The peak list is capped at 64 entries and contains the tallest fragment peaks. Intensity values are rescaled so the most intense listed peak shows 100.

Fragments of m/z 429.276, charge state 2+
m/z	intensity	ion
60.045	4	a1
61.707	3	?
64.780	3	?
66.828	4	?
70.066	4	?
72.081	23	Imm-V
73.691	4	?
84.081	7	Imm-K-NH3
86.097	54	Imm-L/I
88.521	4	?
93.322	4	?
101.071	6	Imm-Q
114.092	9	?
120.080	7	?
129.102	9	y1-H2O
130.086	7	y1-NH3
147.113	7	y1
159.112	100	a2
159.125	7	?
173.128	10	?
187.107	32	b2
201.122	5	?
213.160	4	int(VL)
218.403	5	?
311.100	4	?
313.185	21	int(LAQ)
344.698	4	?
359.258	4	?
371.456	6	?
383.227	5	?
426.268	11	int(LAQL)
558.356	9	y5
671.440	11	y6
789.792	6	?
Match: SVLAQLVK 0.90
Monoisotopic mass: 856.5382 Da
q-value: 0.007
Protein match: Uncharacterized protein LOC113469200 (LOC113469200, A0A3Q0J728)
Location: 52-59
Residues whose order the peaks leave open: S1-V2, A4-V7

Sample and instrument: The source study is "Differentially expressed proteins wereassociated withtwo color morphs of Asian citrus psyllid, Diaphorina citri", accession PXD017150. This sample is of Diaphorina citri origin. The sample was digested using trypsin. Data were collected on Q Exactive.